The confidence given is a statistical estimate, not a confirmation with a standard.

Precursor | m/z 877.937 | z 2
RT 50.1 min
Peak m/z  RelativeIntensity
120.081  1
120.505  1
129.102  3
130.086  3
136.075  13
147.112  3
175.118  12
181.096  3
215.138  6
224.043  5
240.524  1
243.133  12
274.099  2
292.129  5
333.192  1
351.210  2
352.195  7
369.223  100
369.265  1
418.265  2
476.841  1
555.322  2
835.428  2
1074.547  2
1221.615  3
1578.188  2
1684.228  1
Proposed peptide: IEYQFFEDKHSAIK - good
Molecular formula: C82H119N19O24
Matched intensity: 25%
Bond coverage: 6 of 13
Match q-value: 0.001
Source protein: UDP-glucose:glycoprotein glucosyltransferase 1 (Uggt1, Q6P5E4)
Position in protein: 964-977
Protein's organism: Mus musculus
Measured neutral mass: 1753.859 Da
Marked peaks: y1 (147.112), y4 (418.265), y5 (555.322), y9 (1074.547), y10 (1221.615), b2 (243.133), y1-H2O (129.102), y1-NH3 (130.086), a2 (215.138), imm F (120.081), imm Y (136.075)

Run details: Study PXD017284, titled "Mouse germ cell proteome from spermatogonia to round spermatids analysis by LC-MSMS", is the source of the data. The origin of the sample is Mus musculus. Experimental condition: material: male germ cells; fraction: fraction 2. The protease here was trypsin. The fragmentation method was HCD, and the measurements were made on Q Exactive HF.